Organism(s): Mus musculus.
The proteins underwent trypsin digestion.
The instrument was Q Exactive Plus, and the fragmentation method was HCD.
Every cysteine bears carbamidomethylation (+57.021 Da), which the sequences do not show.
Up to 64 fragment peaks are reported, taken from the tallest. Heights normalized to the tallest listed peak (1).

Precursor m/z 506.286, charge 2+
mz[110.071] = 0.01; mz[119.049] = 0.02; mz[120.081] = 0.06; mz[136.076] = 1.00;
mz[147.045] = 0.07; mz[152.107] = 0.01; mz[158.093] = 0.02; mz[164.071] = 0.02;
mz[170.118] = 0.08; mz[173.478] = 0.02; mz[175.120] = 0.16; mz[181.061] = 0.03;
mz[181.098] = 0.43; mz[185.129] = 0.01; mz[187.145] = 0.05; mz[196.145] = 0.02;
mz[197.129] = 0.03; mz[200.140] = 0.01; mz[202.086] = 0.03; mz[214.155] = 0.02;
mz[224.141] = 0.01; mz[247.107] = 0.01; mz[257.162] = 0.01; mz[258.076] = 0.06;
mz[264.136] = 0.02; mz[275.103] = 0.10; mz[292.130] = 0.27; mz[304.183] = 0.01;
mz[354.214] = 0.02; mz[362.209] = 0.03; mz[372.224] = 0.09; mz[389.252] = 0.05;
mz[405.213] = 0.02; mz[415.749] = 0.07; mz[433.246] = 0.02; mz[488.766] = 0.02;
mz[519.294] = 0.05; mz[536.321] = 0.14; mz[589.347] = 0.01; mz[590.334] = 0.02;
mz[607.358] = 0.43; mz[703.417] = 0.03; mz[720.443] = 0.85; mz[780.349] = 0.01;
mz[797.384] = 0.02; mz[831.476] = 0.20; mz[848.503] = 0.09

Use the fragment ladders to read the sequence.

The 2+ precursor at m/z 506.286 corresponds to a neutral mass of 1010.557 Da.

Stepping through the y ions from the C-terminus, beginning from water plus a proton (19.018):
y1 175.120: +156.102 = R
y ion 389.252: +214.132 = possibly L/I + T
y ion 536.321: +147.069 = F
y ion 607.358: +71.037 = A
y ion 720.443: +113.085 = L/I
y ion 848.503: +128.060 = Q
From the end of the y ladder to the whole peptide (MH+): 163.06 = Y

We read the b series from the N-terminus, starting from a proton (1.007):
b2 292.130: +291.123 = possibly Q + Y
b3 405.213: +113.083 = L/I

Reading, N- to C-terminus: YQLAF<gap 214.132>R (unresolved stretches are given as masses). Each L may be isoleucine.

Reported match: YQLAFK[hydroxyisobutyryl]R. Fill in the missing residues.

214.132 = K[hydroxyisobutyryl] (calculated 214.132)
Its calculated mass is 1010.555 Da, and the precursor gives 1010.557.

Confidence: highly likely
Peak labels: 175.12 is y1; 389.25 is y2; 536.32 is y3; 607.36 is y4; 304.18 is y4++; 720.44 is y5; 848.50 is y6; 292.13 is b2; 405.21 is b3; 158.09 is y1-NH3; 372.22 is y2-NH3; 519.29 is y3-NH3; 589.35 is y4-H2O; 590.33 is y4-NH3; 703.42 is y5-NH3; 831.48 is y6-NH3; 275.10 is b2-NH3; 264.14 is a2; 185.13 is internal-LA; 362.21 is internal-FK[hydroxyisobutyryl]; 433.25 is internal-AFK[hydroxyisobutyryl]; 120.08 is F immonium; 136.08 is Y immonium